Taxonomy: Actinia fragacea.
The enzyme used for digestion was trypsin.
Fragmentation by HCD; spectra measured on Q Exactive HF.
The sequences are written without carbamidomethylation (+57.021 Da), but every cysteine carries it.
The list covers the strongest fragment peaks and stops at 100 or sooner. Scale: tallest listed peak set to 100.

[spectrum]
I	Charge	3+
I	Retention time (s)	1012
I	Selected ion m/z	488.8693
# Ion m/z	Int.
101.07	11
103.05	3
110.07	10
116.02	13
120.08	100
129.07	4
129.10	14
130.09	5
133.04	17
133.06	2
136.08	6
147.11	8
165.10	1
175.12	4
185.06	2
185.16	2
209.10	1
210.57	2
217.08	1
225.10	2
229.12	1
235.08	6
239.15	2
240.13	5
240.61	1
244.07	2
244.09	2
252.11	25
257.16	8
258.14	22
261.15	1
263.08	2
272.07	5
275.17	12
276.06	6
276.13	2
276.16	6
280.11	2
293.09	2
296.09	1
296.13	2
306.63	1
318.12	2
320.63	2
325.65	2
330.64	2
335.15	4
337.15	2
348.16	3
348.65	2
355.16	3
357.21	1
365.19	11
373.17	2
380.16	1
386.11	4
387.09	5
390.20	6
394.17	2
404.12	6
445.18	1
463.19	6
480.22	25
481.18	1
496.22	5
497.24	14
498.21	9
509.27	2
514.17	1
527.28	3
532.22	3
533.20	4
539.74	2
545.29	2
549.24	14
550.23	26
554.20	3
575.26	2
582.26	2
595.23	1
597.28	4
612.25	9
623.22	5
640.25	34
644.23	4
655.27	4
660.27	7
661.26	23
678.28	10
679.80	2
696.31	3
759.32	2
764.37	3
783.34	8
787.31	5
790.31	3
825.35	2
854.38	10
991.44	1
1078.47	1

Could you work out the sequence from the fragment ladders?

Neutral mass 1463.586 Da (precursor m/z 488.8693, 3+).

y ladder, starting at 19.018 for water plus a proton, read from the C-terminus:
y1 147.11: +128.09 = K
y2 275.17: +128.06 = Q
y3 390.20: +115.03 = D
y4 550.23: +160.03 = C(+57.02)
y5 678.28: +128.05 = Q
y6 825.35: +147.07 = F
What remains between the final y ion and the whole peptide (MH+)? 639.24 = residues left unassigned

b ladder (N-terminus first), start = proton (1.007):
b2 252.11: +251.10 = a gap (could be H + N, in either order)
b3 365.19: +113.08 = L/I
b4 480.22: +115.03 = D
b5 640.25: +160.03 = C(+57.02)
b6 787.31: +147.06 = F

What the steps support is <gap 251.10>LDCFQCDQK; they leave the rest open. Leu and Ile weigh the same, so both are written L.

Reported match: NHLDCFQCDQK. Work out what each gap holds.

The gap of 251.10 is NH, calculated 251.102.
Peptide mass: 1463.592 Da (calculated).

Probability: 99%
Matched peaks: y1 +K (147.11); y2 +Q (275.17); y3 +D (390.20); y4 +C (550.23); y5 +Q (678.28); y6 +F (825.35); b2 +NH (252.11); b3 +L (365.19); b4 +D (480.22); b4^2 (240.61); b5 +C (640.25); b5^2 (320.63); b6 +F (787.31); y1-18 (129.10); y1-17 (130.09); y2-18 (257.16); y2-17 (258.14); y3-17 (373.17); y4-18 (532.22); y4-17 (533.20); y5-18 (660.27); y5-17 (661.26); y5-18^2 (330.64); b2-17 (235.08); b3-17 (348.16); b4-17 (463.19); b5-17 (623.22); a5 (612.25); a6 (759.32); int(LD) (229.12); int(DQ) (244.09); int(DC) (276.06); int(FQ) (276.13); int(QCD) (404.12); Imm-Q (101.07); Imm-H (110.07); Imm-F (120.08); Imm-C(cam) (133.04)